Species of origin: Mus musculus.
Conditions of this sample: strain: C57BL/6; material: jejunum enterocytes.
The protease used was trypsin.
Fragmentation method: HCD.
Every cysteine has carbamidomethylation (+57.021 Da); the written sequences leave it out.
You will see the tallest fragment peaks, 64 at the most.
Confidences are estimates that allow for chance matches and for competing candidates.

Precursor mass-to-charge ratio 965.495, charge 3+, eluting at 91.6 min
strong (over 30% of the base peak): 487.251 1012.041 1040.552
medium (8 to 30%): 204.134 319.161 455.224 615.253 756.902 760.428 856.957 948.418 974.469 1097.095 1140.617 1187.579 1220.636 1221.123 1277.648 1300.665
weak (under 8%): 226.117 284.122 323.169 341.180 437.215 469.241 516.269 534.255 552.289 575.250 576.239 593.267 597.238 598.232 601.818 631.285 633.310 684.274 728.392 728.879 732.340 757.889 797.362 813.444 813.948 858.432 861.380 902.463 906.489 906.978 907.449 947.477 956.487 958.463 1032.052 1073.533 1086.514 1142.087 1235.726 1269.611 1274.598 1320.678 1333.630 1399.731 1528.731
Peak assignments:
- 760.428: y6
- 552.289: y9^2
- 601.818: y10^2
- 728.392: y13^2
- 756.902: y14^2
- 813.444: y15^2
- 856.957: y16^2
- 906.489: y17^2
- 1012.041: y19^2
- 1040.552: y20^2
- 1097.095: y21^2
- 1140.617: y22^2
- 1220.636: y23^2
- 1277.648: y24^2
- 341.180: b3
- 455.224: b4
- 615.253: b5
- 1269.611: b12
- 858.432: y7-NH3
- 1032.052: y20-NH3^2
- 323.169: b3-H2O
- 437.215: b4-H2O
- 597.238: b5-H2O
- 598.232: b5-NH3
- 684.274: b6-H2O
- 797.362: b7-H2O
- 813.948: y15^2+i
Proposed peptides:
- (+42.01)-IGQNCSIGPNVSLGPGVVVEDGVCIRR, 80%
- none of these, 20%
Precursor neutral mass: 2893.463 Da